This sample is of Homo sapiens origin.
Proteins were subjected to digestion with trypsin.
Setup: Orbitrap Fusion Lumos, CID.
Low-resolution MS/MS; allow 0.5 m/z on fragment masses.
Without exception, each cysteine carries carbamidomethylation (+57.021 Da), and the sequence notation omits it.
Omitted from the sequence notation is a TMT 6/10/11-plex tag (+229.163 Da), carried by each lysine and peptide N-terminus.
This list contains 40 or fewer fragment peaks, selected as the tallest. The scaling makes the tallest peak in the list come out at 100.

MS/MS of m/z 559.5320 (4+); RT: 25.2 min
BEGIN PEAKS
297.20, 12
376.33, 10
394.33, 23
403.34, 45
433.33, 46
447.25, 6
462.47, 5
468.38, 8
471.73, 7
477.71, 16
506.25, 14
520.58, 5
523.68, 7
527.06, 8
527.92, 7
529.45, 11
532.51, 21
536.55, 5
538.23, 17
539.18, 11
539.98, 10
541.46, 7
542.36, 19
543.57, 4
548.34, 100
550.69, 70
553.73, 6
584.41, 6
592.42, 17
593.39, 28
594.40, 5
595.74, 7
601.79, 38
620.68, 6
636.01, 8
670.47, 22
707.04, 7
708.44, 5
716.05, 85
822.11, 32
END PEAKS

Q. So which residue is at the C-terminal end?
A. K, lysine.

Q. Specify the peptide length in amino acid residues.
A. Number of residues: 15.

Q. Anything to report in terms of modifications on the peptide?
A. Nope.

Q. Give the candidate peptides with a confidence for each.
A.
1) IHTGERPYSCPDCGK: 0.99

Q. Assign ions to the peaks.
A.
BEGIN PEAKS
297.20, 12 [y3^2]
376.33, 10 [y1]
394.33, 23 [?]
403.34, 45 [y5^2]
433.33, 46 [y2]
447.25, 6 [?]
462.47, 5 [?]
468.38, 8 [?]
471.73, 7 [?]
477.71, 16 [b10^3]
506.25, 14 [?]
520.58, 5 [?]
523.68, 7 [?]
527.06, 8 [y7^2]
527.92, 7 [?]
529.45, 11 [?]
532.51, 21 [?]
536.55, 5 [?]
538.23, 17 [?]
539.18, 11 [?]
539.98, 10 [?]
541.46, 7 [?]
542.36, 19 [?]
543.57, 4 [?]
548.34, 100 [b12^3]
550.69, 70 [?]
553.73, 6 [?]
584.41, 6 [?]
592.42, 17 [b8^2]
593.39, 28 [y3]
594.40, 5 [y3 13C]
595.74, 7 [?]
601.79, 38 [b13^3]
620.68, 6 [?]
636.01, 8 [b9^2]
670.47, 22 [?]
707.04, 7 [?]
708.44, 5 [y4]
716.05, 85 [b10^2]
822.11, 32 [b12^2]
END PEAKS

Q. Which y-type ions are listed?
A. y1, y2, y3, y4, y5 and y7.

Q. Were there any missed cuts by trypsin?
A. Zero missed sites.

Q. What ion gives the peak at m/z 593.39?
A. Peak at m/z 593.39, assigned y3: the last 3 residues (CGK), charge 1+.

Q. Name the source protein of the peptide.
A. Zinc finger protein 574 (ZNF574, Q6ZN55), residues 815 to 829.